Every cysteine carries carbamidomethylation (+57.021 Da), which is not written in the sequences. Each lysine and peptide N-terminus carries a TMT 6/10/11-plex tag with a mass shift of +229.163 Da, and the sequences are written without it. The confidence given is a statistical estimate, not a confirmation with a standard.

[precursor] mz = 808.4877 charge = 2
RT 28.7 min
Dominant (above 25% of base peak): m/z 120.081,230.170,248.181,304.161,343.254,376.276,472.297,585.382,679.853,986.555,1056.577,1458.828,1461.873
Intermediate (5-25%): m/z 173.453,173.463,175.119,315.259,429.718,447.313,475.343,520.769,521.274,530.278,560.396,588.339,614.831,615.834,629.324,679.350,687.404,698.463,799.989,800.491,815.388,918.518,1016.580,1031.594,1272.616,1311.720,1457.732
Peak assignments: y1+ 376.276; y2+ 447.313; y3+ 560.396; y6+ 918.518; y7+ 1031.594; b1+ 343.254; b2+ 472.297; b3+ 585.382; b4+ 698.463; b7+ 1056.577; a1+ 315.259; whole tag 230.170
Candidate: LEIINEDIAK, confident
Modified residues: only the fixed ones; Chemical formula: C67[13C]8H128N14[15N]2O22; Monoisotopic mass: 1614.9598 Da; Mass error: +0.6 ppm; Bond coverage: 7 of 9; Protein: Protein disulfide-isomerase A6 (PDIA6, Q15084); Observed mass: 1614.961 Da; Cleavage: one end was not made by the enzyme

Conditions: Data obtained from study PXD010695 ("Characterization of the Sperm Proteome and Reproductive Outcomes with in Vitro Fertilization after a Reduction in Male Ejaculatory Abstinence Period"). The sample comes from Homo sapiens. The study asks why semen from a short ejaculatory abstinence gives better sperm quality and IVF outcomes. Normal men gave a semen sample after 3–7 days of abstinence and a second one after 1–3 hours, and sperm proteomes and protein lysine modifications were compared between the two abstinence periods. Sample conditions: material: sperm from semen; clinical group: normal. Digestion of the proteins employed trypsin. Spectra were recorded on Orbitrap Fusion using HCD fragmentation.